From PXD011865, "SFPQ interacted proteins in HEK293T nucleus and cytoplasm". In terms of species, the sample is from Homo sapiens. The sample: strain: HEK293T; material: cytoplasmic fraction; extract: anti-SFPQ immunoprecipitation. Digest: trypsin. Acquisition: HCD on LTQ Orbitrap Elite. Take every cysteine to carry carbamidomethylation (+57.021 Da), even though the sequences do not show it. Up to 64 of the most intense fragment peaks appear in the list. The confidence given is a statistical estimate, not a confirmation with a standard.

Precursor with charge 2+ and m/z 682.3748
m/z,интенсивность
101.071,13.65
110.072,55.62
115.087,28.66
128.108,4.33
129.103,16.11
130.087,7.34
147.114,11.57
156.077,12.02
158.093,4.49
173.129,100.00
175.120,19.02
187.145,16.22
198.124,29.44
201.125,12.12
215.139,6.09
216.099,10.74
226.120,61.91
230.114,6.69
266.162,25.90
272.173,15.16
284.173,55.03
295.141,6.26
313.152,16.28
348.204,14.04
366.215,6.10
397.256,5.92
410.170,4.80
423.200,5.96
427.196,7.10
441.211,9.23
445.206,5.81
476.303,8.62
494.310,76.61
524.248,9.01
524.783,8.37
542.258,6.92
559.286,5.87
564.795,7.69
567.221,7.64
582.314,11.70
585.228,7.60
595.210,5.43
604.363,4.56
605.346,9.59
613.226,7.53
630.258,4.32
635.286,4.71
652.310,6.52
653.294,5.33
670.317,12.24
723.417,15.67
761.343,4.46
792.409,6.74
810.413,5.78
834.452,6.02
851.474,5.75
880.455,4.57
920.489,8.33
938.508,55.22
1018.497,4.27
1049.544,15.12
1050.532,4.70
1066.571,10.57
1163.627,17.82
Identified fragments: y1 +K = 147.114, y2 +H = 284.173, y3 +L = 397.256, y4 +P = 494.310, y6 +TQ = 723.417, y7 +Q = 851.474, y8 +S = 938.508, y9 +Q = 1066.571, y10 +P = 1163.627, y10^2 = 582.314, b2 +TV = 201.125, y1-H2O = 129.103, y1-NH3 = 130.087, y2-H2O = 266.162, y4-H2O = 476.303, y5-NH3 = 605.346, y7-NH3 = 834.452, y9-NH3 = 1049.544, y9-H2O^2 = 524.783, a2 = 173.129, int. PQ-CO = 198.124, int. QS = 216.099, int. PQ = 226.120, int. QT = 230.114, int. PQS-H2O = 295.141, int. PQS = 313.152, int. PLH = 348.204, int. PQSQ = 441.211, int. QSQT = 445.206, int. PQSQT = 542.258, int. PQSQTQ = 670.317, imm(Q) = 101.071, imm(H) = 110.072
What it could be:
1) TVPQSQTQPLHK: very strong
Share of listed intensity explained: 75%
Bonds covered: 9 of 11
From protein: RNA-binding protein 33 (RBM33, Q96EV2)
Observed mass: 1362.735 Da
Order not fixed by the main ion series: T1-V2, T7-Q8